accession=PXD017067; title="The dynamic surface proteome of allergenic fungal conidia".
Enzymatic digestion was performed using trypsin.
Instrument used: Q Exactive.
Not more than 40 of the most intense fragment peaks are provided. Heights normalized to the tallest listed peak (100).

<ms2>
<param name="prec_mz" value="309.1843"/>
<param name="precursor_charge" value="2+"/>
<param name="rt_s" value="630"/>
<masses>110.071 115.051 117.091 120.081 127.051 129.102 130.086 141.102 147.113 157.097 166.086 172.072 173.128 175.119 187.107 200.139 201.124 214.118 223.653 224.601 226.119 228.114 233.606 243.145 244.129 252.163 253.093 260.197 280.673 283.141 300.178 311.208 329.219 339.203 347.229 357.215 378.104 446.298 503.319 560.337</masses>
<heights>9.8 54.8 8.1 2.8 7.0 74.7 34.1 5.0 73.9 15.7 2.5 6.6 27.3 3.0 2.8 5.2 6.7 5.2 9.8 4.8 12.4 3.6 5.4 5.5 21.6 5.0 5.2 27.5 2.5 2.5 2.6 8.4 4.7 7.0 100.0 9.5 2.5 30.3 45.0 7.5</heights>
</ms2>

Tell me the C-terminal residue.
Lysine, K.

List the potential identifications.
GGGVSIK
Conf.: secure, 99%
Alternative assignments: -

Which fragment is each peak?
- 147.113: y1
- 260.197: y2
- 347.229: y3
- 446.298: y4
- 223.653: y4^2+
- 503.319: y5
- 252.163: y5^2+
- 560.337: y6
- 280.673: y6^2+
- 115.051: b2
- 172.072: b3
- 129.102: y1-18
- 130.086: y1-17
- 329.219: y3-18
- 300.178: prec-18^2+
- 157.097: internal GV
- 173.128: internal SI-28
- 187.107: internal VS
- 201.124: internal SI
- 214.118: internal GGV
- 226.119: internal GVS-18
- 244.129: internal GVS
- 357.215: internal GVSI

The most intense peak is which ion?
m/z 347.229: y3, the last 3 residues (SIK), charge 1+.

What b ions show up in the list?
b2 and b3.